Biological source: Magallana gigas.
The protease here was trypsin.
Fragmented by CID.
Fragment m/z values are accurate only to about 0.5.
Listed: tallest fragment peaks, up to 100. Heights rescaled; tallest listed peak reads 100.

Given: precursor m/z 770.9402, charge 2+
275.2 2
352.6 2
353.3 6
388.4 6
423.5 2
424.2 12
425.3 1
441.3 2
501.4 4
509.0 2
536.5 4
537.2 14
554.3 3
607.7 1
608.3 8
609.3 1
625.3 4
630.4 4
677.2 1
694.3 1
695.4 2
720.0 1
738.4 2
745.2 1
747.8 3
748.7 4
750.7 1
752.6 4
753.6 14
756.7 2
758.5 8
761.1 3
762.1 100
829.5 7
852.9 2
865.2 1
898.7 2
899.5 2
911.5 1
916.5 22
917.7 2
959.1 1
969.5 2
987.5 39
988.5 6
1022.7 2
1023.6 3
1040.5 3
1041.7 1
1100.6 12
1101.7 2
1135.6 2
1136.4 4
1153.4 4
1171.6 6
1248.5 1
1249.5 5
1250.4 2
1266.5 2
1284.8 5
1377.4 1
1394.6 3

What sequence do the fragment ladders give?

Precursor m/z 770.9402 at 2+ works out to 1539.866 Da neutral mass.

The y ladder begins at 19.018 (water plus a proton) and is read from the C-terminus:
y2 275.2: +256.2 = tentatively K/Q + K/Q
y3 388.4: +113.2 = L/I
y4 501.4: +113.0 = L/I
y5 630.4: +129.0 = E
y6 758.5: +128.1 = K/Q
y7 829.5: +71.0 = A
y8 916.5: +87.0 = S
y9 987.5: +71.0 = A
y10 1100.6: +113.1 = L/I
y11 1171.6: +71.0 = A
y12 1284.8: +113.2 = L/I
Final y -> MH+: 256.1 = tentatively K/Q + K/Q

b ladder, starting at 1.007 for a proton, read from the N-terminus:
b? 554.3: +553.3 = an unresolved gap
b? 625.3: +71.0 = A
b? 1040.5: +415.2 = an unresolved gap

These steps get as far as [256.1]LALASA(K/Q)ELL[256.2], leaving the gaps open. L = Leu or Ile.

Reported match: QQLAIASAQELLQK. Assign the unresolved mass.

Gap 256.1 -> QQ (256.117)
Gap 256.2 -> QK (256.154)
Whole peptide: calculated 1539.862 Da, measured 1539.866.

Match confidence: 99%
Matched peaks:
275.2 → y2
353.3 → b3-NH3
388.4 → y3
424.2 → b4-NH3
425.3 → b4-NH3 iso1
501.4 → y4
537.2 → b5-NH3
554.3 → b5
608.3 → b6-NH3
609.3 → b6-NH3 iso1
625.3 → b6
630.4 → y5
758.5 → y6
762.1 → precursor-H2O(2+)
829.5 → y7
916.5 → y8
917.7 → y8 iso1
987.5 → y9
988.5 → y9 iso1
1023.6 → b10-NH3
1040.5 → b10
1041.7 → b10 iso1
1100.6 → y10
1101.7 → y10 iso1
1135.6 → b11-H2O
1171.6 → y11
1284.8 → y12